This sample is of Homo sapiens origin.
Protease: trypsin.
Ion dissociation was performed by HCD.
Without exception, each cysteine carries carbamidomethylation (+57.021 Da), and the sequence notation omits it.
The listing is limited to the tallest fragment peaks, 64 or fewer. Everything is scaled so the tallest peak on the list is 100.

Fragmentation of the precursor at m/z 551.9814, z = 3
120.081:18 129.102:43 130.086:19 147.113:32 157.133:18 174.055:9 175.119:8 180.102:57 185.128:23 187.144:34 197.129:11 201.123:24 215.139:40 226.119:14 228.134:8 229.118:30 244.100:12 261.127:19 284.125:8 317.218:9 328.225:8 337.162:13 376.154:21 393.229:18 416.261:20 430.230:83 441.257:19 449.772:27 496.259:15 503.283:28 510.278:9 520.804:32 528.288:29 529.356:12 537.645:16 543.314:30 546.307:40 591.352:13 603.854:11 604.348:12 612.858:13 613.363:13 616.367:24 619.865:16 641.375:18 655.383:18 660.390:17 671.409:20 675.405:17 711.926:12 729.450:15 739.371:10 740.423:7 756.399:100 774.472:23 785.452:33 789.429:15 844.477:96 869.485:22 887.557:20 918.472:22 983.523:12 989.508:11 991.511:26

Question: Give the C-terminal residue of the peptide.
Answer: Lysine (K).

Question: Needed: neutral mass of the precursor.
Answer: 1652.922 Da, the result of (m/z minus 1.00728) times 3.

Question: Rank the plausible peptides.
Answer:
1) [Carbamyl]-RQLSLDINKLPGEK (confidence 0.99)

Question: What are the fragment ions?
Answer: y1-H2O = 129.102, y1-NH3 = 130.086, y1 = 147.113, int. PGE = 284.125, y7++ = 393.229, y4 = 430.230, b3 = 441.257, y8++ = 449.772, b4-H2O = 510.278, b4 = 528.288, y5 = 543.314, parent-NH3+++ = 546.307, b10-H2O++ = 603.854, b10-NH3++ = 604.348, b10++ = 612.858, b10++ M+1 = 613.363, b5 = 641.375, y6 = 671.409, b6-NH3 = 739.371, b6 = 756.399, y7 = 785.452, b7 = 869.485, b8 = 983.523